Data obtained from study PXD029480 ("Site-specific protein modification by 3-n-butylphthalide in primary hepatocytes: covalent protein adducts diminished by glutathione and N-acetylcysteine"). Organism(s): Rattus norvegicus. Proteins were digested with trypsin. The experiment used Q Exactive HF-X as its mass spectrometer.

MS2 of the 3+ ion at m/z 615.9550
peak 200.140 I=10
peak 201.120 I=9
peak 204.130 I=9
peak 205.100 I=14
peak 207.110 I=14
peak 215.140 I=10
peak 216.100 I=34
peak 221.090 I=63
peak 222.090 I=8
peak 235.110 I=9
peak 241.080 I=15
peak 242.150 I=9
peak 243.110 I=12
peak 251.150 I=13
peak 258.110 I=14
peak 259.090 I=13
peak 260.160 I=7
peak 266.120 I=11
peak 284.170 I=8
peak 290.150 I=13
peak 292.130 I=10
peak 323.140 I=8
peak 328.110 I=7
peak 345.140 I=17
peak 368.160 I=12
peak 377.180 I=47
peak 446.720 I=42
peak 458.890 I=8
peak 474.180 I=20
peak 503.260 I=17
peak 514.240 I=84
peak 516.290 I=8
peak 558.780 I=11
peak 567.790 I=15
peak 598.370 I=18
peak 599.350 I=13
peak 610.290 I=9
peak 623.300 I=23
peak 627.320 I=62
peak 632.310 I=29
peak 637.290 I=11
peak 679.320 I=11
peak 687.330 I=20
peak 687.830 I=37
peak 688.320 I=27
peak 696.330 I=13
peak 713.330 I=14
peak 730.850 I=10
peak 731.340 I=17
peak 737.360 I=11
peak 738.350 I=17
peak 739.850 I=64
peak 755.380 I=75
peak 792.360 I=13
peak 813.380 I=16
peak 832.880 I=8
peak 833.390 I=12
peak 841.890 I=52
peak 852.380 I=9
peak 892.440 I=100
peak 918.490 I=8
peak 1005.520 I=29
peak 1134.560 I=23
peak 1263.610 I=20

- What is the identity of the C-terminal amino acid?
  Arginine, written R.

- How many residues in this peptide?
  15 residues.

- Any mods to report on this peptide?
  No, there is none to report.

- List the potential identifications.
  YGFSQEEIHQLHSDR
Certainty: 99%
Lower-ranked matches: none close

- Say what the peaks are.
  290.150 (y_2+), 377.180 (y_3+), 514.240 (y_4+), 627.320 (y_5+), 755.380 (y_6+), 892.440 (y_7+), 446.720 (y_7++), 1005.520 (y_8+), 503.260 (y_8++), 1134.560 (y_9+), 567.790 (y_9++), 1263.610 (y_10+), 632.310 (y_10++), 696.330 (y_11++), 739.850 (y_12++), 813.380 (y_13++), 841.890 (y_14++), 221.090 (b_2+), 368.160 (b_3+), 737.360 (y_6-H2O+), 738.350 (y_6-NH3+), 558.780 (y_9-H2O++), 623.300 (y_10-H2O++), 687.330 (y_11-H2O++), 687.830 (y_11-NH3++), 730.850 (y_12-H2O++), 731.340 (y_12-NH3++), 832.880 (y_14-H2O++), 833.390 (y_14-NH3++), 610.290 (p-NH3+++), 241.080 (int(EE-H2O)), 242.150 (int(QL)), 251.150 (int(IH)), 258.110 (int(QE)), 259.090 (int(EE)), 292.130 (int(GFS)), 345.140 (int(SQE)), 474.180 (int(SQEE))

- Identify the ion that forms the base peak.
  The identity of the m/z 892.440 peak is y_7+: the last 7 residues (HQLHSDR), charge 1+.

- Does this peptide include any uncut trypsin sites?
  No site was missed.